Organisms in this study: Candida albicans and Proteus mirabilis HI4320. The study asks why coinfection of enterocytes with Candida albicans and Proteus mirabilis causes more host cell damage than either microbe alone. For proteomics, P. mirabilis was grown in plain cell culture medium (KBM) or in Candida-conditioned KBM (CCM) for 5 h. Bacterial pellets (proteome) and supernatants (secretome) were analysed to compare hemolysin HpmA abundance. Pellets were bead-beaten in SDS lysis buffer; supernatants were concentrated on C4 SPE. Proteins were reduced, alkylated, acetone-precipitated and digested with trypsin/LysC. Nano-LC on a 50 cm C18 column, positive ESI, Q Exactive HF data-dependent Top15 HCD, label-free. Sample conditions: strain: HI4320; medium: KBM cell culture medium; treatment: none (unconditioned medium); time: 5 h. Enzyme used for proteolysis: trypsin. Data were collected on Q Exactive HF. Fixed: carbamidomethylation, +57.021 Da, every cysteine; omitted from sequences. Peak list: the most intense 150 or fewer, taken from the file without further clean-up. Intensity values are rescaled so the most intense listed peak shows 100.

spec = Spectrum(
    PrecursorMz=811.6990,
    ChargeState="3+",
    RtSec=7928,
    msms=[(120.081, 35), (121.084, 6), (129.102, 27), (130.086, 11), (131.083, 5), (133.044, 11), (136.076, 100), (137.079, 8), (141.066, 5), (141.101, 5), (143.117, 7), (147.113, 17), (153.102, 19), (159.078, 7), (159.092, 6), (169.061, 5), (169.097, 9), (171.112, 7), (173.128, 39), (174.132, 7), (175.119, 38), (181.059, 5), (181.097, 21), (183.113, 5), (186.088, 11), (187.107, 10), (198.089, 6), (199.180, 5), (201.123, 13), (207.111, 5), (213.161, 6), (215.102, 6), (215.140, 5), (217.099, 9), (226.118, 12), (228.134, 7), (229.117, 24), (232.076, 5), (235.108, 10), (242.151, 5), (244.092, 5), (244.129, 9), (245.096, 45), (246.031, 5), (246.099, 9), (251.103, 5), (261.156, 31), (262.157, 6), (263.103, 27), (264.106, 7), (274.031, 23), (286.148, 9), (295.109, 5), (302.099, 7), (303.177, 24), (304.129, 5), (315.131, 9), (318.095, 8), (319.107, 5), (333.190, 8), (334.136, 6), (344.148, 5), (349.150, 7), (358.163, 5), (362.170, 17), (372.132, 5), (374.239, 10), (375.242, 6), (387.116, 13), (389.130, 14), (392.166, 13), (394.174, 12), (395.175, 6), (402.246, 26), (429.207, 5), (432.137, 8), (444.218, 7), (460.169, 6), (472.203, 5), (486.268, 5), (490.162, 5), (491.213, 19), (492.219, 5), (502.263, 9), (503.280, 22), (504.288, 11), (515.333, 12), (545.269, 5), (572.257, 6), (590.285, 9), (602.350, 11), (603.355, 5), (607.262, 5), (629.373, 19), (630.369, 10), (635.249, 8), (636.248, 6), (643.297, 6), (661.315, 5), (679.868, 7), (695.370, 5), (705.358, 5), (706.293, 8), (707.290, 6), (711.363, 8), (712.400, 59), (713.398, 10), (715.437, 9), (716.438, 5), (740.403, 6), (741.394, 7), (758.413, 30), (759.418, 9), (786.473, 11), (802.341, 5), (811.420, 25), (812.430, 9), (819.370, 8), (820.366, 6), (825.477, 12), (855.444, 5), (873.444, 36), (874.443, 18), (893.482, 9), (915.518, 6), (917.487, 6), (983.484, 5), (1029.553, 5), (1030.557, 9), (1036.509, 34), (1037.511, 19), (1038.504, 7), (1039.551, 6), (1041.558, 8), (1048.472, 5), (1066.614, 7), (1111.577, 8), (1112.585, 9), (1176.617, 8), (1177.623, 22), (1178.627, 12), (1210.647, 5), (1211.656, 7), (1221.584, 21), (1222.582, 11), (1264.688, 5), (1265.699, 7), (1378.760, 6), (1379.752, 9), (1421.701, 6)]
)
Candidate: FDVEVASDDAYGQYDENLVQR (99%)
Chemical formula: C105H153N27O40
Error: -0.7 ppm
Intensity explained: 35%
Bonds covered: 14 of 20
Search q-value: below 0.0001
Precursor neutral mass: 2432.075 Da
Fragment ions: 120.081 immonium F, 121.084 immonium F isotope, 136.076 immonium Y, 137.079 immonium Y isotope, 175.119 y1, 235.108 a2, 263.103 b2, 264.106 b2 isotope, 286.148 y2-NH3, 302.099 DDA internal, 303.177 y2, 318.095 SDD internal, 349.150 YGQ internal, 362.170 b3, 389.130 ASDD internal, 402.246 y3, 472.203 DENL internal, 491.213 b4, 492.219 b4 isotope, 515.333 y4, 590.285 b5, 629.373 y5, 661.315 b6, 740.403 y6-H2O, 741.394 y6-NH3, 758.413 y6, 759.418 y6 isotope, 873.444 y7, 874.443 y7 isotope, 1036.509 y8, 1037.511 y8 isotope, 1221.584 y10, 1222.582 y10 isotope
Apparently also in the isolation window: TVPM[+15.9949]FNEALVELNK (2+), giving 147.113 y1, 201.123 b2, 261.156 y2, 374.239 y3, 503.280 y4, 602.350 y5, 715.437 y6, 786.473 y7, 915.518 y8, 1029.553 y9, 1176.617 y10